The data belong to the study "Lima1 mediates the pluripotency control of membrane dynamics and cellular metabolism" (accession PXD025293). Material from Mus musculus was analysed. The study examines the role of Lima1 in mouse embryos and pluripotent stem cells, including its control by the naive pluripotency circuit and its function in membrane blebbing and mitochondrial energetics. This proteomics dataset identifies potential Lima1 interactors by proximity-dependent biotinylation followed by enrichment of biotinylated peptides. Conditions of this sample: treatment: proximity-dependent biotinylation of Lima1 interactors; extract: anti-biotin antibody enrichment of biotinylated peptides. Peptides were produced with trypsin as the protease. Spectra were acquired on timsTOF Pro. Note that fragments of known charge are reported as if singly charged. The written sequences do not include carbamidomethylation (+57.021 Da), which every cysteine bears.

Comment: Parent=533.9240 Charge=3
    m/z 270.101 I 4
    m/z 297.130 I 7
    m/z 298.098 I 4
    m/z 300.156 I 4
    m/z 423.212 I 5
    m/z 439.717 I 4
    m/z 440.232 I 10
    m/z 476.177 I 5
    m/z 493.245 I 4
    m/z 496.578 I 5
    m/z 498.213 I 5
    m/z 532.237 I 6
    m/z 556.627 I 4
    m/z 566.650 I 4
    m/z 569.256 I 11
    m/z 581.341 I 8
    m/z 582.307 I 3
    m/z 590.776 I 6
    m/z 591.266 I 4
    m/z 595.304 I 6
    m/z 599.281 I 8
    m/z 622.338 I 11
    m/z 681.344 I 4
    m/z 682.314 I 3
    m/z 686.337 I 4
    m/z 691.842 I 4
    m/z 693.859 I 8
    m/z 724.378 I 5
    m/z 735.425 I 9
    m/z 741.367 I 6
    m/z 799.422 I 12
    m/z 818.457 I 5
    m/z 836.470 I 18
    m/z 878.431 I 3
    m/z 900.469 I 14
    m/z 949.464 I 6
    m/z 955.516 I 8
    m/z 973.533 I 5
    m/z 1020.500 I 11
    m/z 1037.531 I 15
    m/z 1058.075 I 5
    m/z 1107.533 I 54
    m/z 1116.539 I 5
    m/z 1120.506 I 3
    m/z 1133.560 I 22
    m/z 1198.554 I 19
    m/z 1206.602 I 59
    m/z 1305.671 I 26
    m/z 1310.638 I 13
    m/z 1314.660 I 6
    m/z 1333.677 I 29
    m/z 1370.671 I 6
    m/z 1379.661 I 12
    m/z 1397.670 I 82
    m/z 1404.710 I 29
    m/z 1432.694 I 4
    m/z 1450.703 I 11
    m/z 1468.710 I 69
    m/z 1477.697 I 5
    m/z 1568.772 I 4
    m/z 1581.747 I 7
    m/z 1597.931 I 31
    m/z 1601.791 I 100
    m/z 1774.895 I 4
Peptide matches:
1) MASICHTLM[Oxidation]VQHR 0.99
PTMs: oxidation on M9; Chemical formula: C65H110N22O19S3; Calculated monoisotopic mass: 1598.7480 Da; Bonds covered: 9 of 12; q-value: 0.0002; Protein: Ubiquitin-protein ligase E3C (Ube3c, Q80U95); Residues: 425-437
Assignments: 440.23 y_3, 686.34 y_5, 799.42 y_6, 900.47 y_7, 1037.53 y_8, 599.28 y_9²⁺, 1310.64 y_10, 1397.67 y_11, 1468.71 y_12, 423.21 y_3-NH3, 622.34 y_5-CH4SO, 735.43 y_6-CH4SO, 836.47 y_7-CH4SO, 973.53 y_8-CH4SO, 1020.50 y_8-NH3, 1133.56 y_9-CH4SO, 1333.68 y_11-CH4SO, 1379.66 y_11-H2O, 1404.71 y_12-CH4SO, 1450.70 y_12-H2O, 498.21 int(SICH)